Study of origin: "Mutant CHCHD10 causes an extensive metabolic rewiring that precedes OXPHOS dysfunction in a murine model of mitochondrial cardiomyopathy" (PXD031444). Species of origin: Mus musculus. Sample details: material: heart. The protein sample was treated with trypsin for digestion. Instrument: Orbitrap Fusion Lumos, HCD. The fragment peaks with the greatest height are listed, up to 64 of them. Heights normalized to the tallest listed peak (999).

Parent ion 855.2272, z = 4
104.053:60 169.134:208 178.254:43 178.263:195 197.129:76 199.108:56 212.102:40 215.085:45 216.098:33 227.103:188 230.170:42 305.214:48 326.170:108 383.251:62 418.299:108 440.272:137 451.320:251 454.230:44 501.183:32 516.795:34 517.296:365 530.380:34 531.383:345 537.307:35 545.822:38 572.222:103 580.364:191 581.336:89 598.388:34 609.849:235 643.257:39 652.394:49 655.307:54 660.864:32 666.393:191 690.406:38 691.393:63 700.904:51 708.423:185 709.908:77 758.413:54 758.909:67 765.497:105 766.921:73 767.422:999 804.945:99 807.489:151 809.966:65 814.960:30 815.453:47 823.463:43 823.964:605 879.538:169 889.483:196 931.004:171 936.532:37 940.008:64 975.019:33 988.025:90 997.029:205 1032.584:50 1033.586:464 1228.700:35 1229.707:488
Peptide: [TMTpro]-LIPHNPNAGLSDLMTNPVPVPEVQEK[TMTpro] [99%]
Mods: a TMTpro tag on the N-terminus and a TMTpro tag on K26; Formula: C140[13C]14H251N35[15N]4O45S; Calculated monoisotopic mass: 3416.8623 Da; Share of listed intensity explained: 86%; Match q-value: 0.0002; Species: Mus musculus; Observed mass: 3416.880 Da; Order not fixed by the main ion series: P3-H4, P6-N7, P17-V18, P19-V20
Annotated peaks: 767.422 -> b12²⁺, 823.964 -> b13²⁺, 1229.707 -> y8, 1033.586 -> y6, 517.296 -> y6²⁺, 531.383 -> b2, 451.320 -> y1, 609.849 -> b9²⁺, 169.134 -> int PV-CO, 997.029 -> b16²⁺, 889.483 -> b14²⁺, 666.393 -> b10²⁺, 580.364 -> y2, 227.103 -> int PE, 708.423 -> y3, 931.004 -> b15-H2O²⁺, 879.538 -> b5, 807.489 -> y4, 440.272 -> b5²⁺, 326.170 -> int VPE, 418.299 -> b1, 765.497 -> b4, 988.025 -> b16-H2O²⁺, 581.336 -> b8²⁺, 709.908 -> b11²⁺, 197.129 -> int PV, 758.909 -> b12-NH3²⁺, 940.008 -> b15²⁺, 691.393 -> y3-NH3, 383.251 -> b4²⁺, 104.053 -> imm(M), 199.108 -> int PE-CO, 758.413 -> b12-H2O²⁺, 700.904 -> b11-H2O²⁺, 305.214 -> cleaved tag, 815.453 -> b13-NH3²⁺, 454.230 -> int PEVQ, 212.102 -> int NP, 690.406 -> y3-H2O, 545.822 -> b7²⁺, 936.532 -> y5, 537.307 -> b7-NH3²⁺, 216.098 -> int TN, 814.960 -> b13-H2O²⁺